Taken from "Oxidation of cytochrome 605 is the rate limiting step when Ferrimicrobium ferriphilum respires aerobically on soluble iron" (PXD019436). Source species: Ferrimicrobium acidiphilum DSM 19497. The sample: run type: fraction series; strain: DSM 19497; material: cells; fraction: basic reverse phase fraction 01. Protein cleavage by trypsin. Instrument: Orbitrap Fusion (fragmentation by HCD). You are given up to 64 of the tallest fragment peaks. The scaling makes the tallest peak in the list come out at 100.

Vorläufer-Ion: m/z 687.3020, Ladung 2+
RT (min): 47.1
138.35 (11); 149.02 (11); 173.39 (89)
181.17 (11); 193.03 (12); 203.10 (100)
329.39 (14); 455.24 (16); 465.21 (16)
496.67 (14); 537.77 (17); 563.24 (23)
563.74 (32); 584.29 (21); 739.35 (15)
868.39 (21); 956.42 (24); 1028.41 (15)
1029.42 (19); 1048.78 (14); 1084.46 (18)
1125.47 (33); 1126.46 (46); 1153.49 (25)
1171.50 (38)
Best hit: AVFHEQEDQSPS (prob. 90%)
Elemental formula: C58H84N16O23
Theoretical neutral mass: 1372.5895 Da
Intensity explained: 37%
Bond coverage: 5 of 11
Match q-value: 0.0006
Peptide ends: one end was not made by the enzyme
Order not fixed by the main ion series: A1-H4, Q6-D8, P11-S12
Assigned peaks: 203.10: y(2) | 455.24: b(4) | 584.29: b(5) | 956.42: b(8) | 1084.46: b(9) | 1153.49: b(10)-H2O | 1171.50: b(10)